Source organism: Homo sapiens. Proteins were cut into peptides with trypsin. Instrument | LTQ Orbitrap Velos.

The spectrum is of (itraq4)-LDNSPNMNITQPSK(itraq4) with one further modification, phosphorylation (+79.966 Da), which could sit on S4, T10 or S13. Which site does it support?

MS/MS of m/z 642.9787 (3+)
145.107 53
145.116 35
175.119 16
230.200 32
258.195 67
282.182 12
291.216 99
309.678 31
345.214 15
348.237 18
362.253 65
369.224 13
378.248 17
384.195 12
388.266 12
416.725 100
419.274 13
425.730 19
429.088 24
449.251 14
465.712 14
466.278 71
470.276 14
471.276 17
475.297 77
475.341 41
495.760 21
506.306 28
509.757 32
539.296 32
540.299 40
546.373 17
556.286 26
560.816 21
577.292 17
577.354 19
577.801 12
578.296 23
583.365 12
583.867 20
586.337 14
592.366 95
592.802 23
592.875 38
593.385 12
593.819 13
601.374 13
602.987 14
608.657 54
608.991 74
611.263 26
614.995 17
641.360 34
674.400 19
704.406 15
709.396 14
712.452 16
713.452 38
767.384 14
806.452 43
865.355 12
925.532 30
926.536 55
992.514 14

The ions y7^2 at 466.278, y5 at 704.406 and b6 at 865.355 fit S4 and not T10. y2 at 378.248, y7^2 at 466.278 and y3 at 475.297 can be explained by S4 but not by S13. Result: site S4, (itraq4)-LDNS(ph)PNMNITQPSK(itraq4).

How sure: 0.99
Identified fragments: 291.216 y1, 378.248 y2, 475.297 y3, 704.406 y5, 466.278 y7^2, 258.195 b1, 865.355 b6, 586.337 y4-NH3, 556.286 b4-H3PO4, 767.384 b6-H3PO4, 230.200 a1